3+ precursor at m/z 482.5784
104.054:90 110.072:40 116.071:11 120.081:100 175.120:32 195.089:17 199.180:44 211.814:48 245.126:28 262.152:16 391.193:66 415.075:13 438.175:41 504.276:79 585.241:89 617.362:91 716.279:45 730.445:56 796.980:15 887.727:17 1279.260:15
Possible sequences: not identified
Observed mass: 1444.713 Da

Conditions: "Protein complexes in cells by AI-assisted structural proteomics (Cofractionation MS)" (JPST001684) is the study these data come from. The material is from Bacillus subtilis subsp. subtilis str. 168. Sample conditions: strain: 168. Protein cleavage by trypsin. The data come from Q Exactive.